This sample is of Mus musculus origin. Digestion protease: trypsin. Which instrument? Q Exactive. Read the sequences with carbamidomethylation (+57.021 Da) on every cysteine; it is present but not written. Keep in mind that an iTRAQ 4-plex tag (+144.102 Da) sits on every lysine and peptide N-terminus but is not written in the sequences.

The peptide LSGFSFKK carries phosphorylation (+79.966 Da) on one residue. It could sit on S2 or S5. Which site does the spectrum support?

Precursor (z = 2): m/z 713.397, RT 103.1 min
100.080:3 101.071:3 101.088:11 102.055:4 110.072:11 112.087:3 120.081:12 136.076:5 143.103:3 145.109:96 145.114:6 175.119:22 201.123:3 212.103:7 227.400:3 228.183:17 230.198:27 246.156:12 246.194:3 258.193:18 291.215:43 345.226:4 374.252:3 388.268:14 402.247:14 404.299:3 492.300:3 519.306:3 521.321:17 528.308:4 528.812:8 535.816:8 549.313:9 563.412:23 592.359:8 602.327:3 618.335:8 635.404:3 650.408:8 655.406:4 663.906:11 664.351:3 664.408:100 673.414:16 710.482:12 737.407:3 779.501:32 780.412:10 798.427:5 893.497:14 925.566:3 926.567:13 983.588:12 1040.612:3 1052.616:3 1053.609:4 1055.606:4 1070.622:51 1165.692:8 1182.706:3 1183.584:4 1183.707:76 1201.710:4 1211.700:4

Site assignment: S5 (LSGFS(+79.97)FKK). The signal assigned to b2 at 345.226, b3 at 402.247 and b4 at 549.313 is compatible with S5 and not with S2.

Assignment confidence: 99%
Identified fragments:
* 120.081 = imm(F)
* 145.109 = cleaved tag
* 230.198 = a1
* 258.193 = b1
* 291.215 = y1
* 345.226 = b2
* 374.252 = a3
* 402.247 = b3
* 492.300 = y6-H3PO4++
* 519.306 = b7-H3PO4++
* 521.321 = a4
* 535.816 = y7-H3PO4++
* 549.313 = b4
* 563.412 = y2
* 618.335 = b5-H3PO4
* 664.408 = precursor-H3PO4++
* 710.482 = y3
* 779.501 = y4-H3PO4
* 926.567 = y5-H3PO4
* 983.588 = y6-H3PO4
* 1070.622 = y7-H3PO4